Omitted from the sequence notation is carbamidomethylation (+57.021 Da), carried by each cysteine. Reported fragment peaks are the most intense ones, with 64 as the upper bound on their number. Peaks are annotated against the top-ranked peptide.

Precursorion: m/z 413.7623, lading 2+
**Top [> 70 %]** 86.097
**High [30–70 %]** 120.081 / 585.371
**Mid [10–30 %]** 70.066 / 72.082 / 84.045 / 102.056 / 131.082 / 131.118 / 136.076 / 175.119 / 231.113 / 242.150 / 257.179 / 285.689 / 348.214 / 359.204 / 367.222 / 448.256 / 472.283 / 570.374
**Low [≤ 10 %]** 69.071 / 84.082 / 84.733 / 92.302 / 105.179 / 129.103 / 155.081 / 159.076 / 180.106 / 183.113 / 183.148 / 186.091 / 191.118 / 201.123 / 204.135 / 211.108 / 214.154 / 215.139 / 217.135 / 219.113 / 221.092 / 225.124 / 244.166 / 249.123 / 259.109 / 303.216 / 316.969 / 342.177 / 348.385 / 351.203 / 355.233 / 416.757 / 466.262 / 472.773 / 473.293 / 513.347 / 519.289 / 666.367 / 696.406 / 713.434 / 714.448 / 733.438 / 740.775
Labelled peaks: 175.12 = y1; 359.20 = y3; 472.28 = y4; 585.37 = y5; 713.43 = y6; 242.15 = b2; 355.23 = b3; 342.18 = y3-NH3; 696.41 = y6-NH3; 348.21 = y6-H2O^2; 225.12 = b2-NH3; 214.15 = a2; 70.07 = imm P; 84.05 = imm Q-NH3; 86.10 = imm L/I
Matches:
- IQLLPSR, 98%
Modifications: none
Formula: C37H67N11O10
Mass error: +3.4 ppm
Neutral mass: 825.510 Da

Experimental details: The sample comes from Mus musculus. Recorded for this sample: strain: CT26; tumor type: colorectal cancer; extract: membrane-enriched fraction. Digested with trypsin. The mass spectrometer used was Q Exactive, with HCD as the fragmentation method.